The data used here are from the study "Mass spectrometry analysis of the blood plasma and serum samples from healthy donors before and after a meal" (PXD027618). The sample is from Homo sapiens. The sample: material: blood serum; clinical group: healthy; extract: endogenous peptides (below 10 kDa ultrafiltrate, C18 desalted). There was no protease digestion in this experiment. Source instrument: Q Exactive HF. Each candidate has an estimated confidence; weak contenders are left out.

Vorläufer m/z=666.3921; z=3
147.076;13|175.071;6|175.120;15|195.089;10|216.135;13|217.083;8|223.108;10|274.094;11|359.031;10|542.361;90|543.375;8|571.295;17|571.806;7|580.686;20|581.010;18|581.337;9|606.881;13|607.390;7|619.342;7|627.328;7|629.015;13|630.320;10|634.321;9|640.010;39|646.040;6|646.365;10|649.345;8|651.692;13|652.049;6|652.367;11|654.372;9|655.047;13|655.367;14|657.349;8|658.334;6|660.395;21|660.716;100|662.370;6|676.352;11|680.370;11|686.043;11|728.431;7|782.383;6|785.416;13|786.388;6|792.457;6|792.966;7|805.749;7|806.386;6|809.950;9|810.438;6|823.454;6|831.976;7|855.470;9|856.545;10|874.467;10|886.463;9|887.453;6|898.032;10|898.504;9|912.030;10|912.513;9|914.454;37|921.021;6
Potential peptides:
1. KERELEEARKKLAQIR	strong, 90%
Mods: none; Elemental formula: C85H153N29O26; Calculated mass: 1996.1542 Da; Precursor mass error: +0.2 ppm; Matched intensity: 40%; Order taken from the database: K1-R3, E4-E6, A8-R9, K10-I15
Marked peaks: 175.120 -> y(1), 542.361 -> y(9) 2+, 571.295 -> b(9) 2+, 606.881 -> y(10) 2+, 660.395 -> p-H2O 3+, 660.716 -> p-NH3 3+, 785.416 -> b(6), 792.457 -> y(13) 2+, 792.966 -> y(13) 2+ isotope, 886.463 -> a(7), 912.030 -> b(15) 2+, 914.454 -> b(7)